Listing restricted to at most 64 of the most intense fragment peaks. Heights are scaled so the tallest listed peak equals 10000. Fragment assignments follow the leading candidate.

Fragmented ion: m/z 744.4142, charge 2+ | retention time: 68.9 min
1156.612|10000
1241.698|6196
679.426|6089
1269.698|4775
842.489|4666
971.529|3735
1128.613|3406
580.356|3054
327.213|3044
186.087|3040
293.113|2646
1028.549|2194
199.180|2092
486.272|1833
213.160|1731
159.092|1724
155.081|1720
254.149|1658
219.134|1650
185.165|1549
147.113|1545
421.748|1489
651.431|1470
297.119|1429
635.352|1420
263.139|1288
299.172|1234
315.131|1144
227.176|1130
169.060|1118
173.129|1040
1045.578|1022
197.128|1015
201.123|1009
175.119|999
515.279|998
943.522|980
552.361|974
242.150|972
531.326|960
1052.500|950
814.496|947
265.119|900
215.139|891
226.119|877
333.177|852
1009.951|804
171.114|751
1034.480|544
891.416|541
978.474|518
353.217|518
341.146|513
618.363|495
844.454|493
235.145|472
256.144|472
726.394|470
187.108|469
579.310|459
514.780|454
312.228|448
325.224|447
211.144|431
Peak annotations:
m/z 219.134: y2 +IS
m/z 171.114: b2 +GL
m/z 327.213: b3 +R
m/z 580.356: b6 +PGV
m/z 679.426: b7 +V
m/z 842.489: b8 +Y
m/z 421.748: b8^2+
m/z 971.529: b9 +E
m/z 486.272: b9^2+
m/z 1028.549: b10 +G
m/z 514.780: b10^2+
m/z 1156.612: b11 +Q
m/z 1269.698: b12 +L
m/z 635.352: b12^2+
m/z 201.123: y2-H2O
m/z 552.361: a6
m/z 651.431: a7
m/z 814.496: a8
m/z 1128.613: a11
m/z 1241.698: a12
m/z 155.081: PG internal
m/z 186.087: GQ internal
m/z 199.180: LI-CO internal
m/z 227.176: LI internal
m/z 235.145: VY-CO internal
m/z 242.150: QL internal
m/z 254.149: PGV internal
m/z 263.139: VY internal
m/z 265.119: YE-CO internal
m/z 293.113: YE internal
m/z 297.119: EGQ-H2O internal
m/z 299.172: GQL internal
m/z 315.131: EGQ internal
m/z 353.217: PGVV internal
Peptide call: GLRPGVVYEGQLIS (0.99)
PTMs: none
Molecular formula: C67H110N18O20
Precursor mass error: -0.4 ppm
Cleavages seen: 9 of 13
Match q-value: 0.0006
Protein: Fibronectin (FN1, Q28377)
Protein positions: 670-683
Protein's organism: Equus caballus
Neutral mass: 1486.814 Da
Specificity: one end was not made by the enzyme
Stretches of unproven order: G1-L2, P4-V6, I13-S14

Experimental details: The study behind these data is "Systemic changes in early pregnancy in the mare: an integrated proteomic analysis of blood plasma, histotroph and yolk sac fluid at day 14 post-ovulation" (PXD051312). Source organism: Equus caballus. Enzyme: trypsin. For these spectra the fragmentation method was HCD.